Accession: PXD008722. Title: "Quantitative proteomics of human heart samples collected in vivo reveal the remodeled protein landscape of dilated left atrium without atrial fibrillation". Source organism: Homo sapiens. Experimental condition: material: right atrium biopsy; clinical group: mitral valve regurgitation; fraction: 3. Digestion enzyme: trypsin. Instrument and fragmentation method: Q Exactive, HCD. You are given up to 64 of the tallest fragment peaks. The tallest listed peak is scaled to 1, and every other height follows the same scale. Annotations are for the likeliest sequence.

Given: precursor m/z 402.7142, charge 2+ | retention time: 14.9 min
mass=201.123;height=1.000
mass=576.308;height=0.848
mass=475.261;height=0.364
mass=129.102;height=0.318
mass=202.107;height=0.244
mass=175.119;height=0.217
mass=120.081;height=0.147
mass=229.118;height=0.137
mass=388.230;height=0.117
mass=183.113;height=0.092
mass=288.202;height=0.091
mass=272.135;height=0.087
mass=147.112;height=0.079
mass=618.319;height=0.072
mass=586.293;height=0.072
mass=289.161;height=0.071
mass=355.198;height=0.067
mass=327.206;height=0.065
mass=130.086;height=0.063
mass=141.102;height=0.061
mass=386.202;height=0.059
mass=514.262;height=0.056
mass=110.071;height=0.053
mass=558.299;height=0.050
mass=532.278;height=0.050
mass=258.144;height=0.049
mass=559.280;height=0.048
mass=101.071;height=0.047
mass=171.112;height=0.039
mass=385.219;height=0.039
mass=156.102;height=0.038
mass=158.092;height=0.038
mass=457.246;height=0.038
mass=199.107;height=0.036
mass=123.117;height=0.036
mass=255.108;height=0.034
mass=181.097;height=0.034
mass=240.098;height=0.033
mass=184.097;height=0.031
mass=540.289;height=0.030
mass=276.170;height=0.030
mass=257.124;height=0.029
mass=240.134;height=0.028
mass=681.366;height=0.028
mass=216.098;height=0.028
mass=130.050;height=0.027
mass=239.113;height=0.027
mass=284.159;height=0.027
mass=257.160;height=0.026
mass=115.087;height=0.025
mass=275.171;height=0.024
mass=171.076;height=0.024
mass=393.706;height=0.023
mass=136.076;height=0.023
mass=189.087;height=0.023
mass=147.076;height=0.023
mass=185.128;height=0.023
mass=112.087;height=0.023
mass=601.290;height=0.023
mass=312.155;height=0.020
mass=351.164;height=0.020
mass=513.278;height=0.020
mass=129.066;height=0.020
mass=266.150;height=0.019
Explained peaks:
| m/z | ion |
|---|---|
| 175.119 | y1 +R |
| 289.161 | y2 +N |
| 388.230 | y3 +V |
| 475.261 | y4 +S |
| 576.308 | y5 +T |
| 229.118 | b2 +DL |
| 158.092 | y1-NH3 |
| 272.135 | y2-NH3 |
| 457.246 | y4-H2O |
| 558.299 | y5-H2O |
| 559.280 | y5-NH3 |
| 312.155 | b3-H2O |
| 201.123 | a2 |
| 393.706 | prec-H2O++ |
| 171.076 | internal TS-H2O |
| 189.087 | internal TS |
| 112.087 | imm(R-NH3) |
Shortlist:
1) DLTSVNR: secure, 98%
PTMs: none; Monoisotopic mass: 803.4137 Da; Precursor mass error: +0.1 ppm; Bonds covered: 5 of 6; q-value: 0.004; Precursor neutral mass: 803.414 Da; Order not fixed by the main ion series: D1-L2